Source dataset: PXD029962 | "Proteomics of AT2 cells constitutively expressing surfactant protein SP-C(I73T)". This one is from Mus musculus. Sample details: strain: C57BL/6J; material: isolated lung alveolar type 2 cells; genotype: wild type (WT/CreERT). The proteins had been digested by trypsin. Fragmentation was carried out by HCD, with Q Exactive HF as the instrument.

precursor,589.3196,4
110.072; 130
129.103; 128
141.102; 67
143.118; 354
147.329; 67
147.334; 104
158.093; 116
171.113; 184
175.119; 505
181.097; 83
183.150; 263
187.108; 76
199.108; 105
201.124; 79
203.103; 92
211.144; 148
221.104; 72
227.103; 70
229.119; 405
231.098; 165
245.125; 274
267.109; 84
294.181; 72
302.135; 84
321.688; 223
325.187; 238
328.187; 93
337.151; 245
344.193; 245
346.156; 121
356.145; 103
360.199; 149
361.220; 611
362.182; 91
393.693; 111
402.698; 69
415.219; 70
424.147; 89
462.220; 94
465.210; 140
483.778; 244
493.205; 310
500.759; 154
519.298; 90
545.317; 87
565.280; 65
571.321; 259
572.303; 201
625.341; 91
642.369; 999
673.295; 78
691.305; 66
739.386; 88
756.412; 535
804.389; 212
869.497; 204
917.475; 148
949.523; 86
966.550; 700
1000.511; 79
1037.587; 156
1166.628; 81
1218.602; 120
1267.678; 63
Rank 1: VAPEEHPTLLTEAPLNPK[+57.0215]ANR, 0.90
Modified residues: carbamidomethylation on K18
Chemical formula: C103H168N30O33
Matched intensity: 62%
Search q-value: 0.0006
Observed mass: 2353.249 Da
Order not fixed by the main ion series: V1-A2, P3-L10, A19-N20
Fragment annotation:
ion	m/z
y(1)	175.119
y(3)	360.199
y(4)	545.317
y(5)	642.369
y(5)^2	321.688
y(6)	756.412
y(7)	869.497
y(8)	966.550
y(8)^2	483.778
y(9)	1037.587
y(9)^2	519.298
y(10)	1166.628
y(11)	1267.678
b(2)	171.113
y(1)-17	158.093
y(5)-17	625.341
y(6)-17	739.386
y(8)-17	949.523
a(2)	143.118
PT-18 internal	181.097
PL-28 internal	183.150
PT internal	199.108
TE-28 internal	203.103
PL internal	211.144
PE internal	227.103
TE internal	231.098
EH internal	267.109
TEA internal	302.135
PLN internal	325.187
PEE internal	356.145
LTEA internal	415.219
EHPT internal	465.210
PEEH internal	493.205
PEEHPT internal	691.305
imm. H	110.072